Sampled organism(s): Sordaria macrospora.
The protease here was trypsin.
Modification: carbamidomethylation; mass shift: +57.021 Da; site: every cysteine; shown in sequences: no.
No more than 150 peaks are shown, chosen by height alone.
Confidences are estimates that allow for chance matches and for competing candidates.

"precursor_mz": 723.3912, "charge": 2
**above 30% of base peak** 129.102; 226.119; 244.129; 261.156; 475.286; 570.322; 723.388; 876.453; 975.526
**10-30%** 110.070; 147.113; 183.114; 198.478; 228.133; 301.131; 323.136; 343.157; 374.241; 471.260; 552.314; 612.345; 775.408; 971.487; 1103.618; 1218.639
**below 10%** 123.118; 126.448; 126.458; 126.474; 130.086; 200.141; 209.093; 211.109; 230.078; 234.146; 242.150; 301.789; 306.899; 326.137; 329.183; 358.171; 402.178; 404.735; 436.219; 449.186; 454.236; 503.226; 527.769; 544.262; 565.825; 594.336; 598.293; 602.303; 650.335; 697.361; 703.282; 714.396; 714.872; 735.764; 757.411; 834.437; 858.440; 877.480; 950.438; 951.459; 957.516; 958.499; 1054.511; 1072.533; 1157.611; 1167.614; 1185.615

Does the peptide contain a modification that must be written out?
No modifications to list.

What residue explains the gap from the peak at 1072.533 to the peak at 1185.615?
The gap amounts to 113.082; the matching residue is leucine or isoleucine (L/I) at residue mass 113.084.

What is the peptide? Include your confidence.
1) LNDKVTYHTLNK (0.99)

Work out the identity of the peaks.
147.11 (y1) | 261.16 (y2) | 374.24 (y3) | 475.29 (y4) | 612.35 (y5) | 775.41 (y6) | 876.45 (y7) | 975.53 (y8) | 1103.62 (y9) | 552.31 (y9++) | 1218.64 (y10) | 228.13 (b2) | 343.16 (b3) | 471.26 (b4) | 570.32 (b5) | 834.44 (b7) | 971.49 (b8) | 1072.53 (b9) | 1185.62 (b10) | 650.34 (b11++) | 129.10 (y1-H2O) | 130.09 (y1-NH3) | 244.13 (y2-NH3) | 594.34 (y5-H2O) | 757.41 (y6-H2O) | 858.44 (y7-H2O) | 957.52 (y8-H2O) | 958.50 (y8-NH3) | 211.11 (b2-NH3) | 326.14 (b3-NH3) | 454.24 (b4-NH3) | 1054.51 (b9-H2O) | 527.77 (b9-H2O++) | 1167.61 (b10-H2O) | 200.14 (a2) | 714.40 (precursor-H2O++) | 714.87 (precursor-NH3++) | 723.39 (precursor++) | 230.08 (int ND) | 301.13 (int YH) | 329.18 (int TLN) | 358.17 (int NDK) | 402.18 (int TYH) | 503.23 (int TYHT) | 110.07 (imm(H))

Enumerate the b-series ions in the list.
b2, b3, b4, b5, b7, b8, b9, b10 and b11.

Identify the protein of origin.
Gylcosyl hydrolase 115 C-terminal domain-containing protein (SMACR_06373, A0A8S8ZMS3), residues 870 to 881.

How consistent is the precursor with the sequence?
Taking 723.3910 as the calculated m/z, the error equals +0.3 ppm.